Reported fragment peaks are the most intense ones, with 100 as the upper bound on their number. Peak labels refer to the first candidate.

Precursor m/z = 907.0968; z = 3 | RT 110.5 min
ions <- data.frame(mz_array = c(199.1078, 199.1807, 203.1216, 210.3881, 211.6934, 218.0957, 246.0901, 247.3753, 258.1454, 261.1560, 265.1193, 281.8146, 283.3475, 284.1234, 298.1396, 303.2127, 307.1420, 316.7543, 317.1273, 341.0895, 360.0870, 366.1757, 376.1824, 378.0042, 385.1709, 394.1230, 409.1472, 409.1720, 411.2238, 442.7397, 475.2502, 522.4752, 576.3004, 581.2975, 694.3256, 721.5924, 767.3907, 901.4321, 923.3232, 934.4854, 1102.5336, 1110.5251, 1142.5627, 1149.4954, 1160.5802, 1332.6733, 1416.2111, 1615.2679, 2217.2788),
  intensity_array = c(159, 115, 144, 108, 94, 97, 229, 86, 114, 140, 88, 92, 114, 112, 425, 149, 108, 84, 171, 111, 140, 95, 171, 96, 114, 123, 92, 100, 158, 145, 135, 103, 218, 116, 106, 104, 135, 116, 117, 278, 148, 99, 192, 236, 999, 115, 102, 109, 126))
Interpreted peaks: 199.18 a2; 261.16 y2; 284.12 int(PEG); 298.14 int(EPA); 376.18 y3; 385.17 int(PEGT); 394.12 int(DDY); 411.22 int(PAEL); 475.25 y4; 576.30 y5; 901.43 parent-NH3³⁺; 934.49 y9; 1142.56 y11-H2O; 1149.50 b10; 1160.58 y11
Best candidate: LIDDYGVDEEPAELPEGTSLTVDNK - probable, 90%
Mods: none; Formula: C117H183N27O47; Mass error: -2.7 ppm; Matched intensity: 47%; Cleavages seen: 7 of 24; Protein match: Purine-rich element binding protein Ab (purab, A0A8C4GIP5); Measured neutral mass: 2718.269 Da

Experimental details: Sample species: Dicentrarchus labrax. Sample details: material: liver; time: 85 days of feeding. Digestion: trypsin. Mass spectrometer: Q Exactive.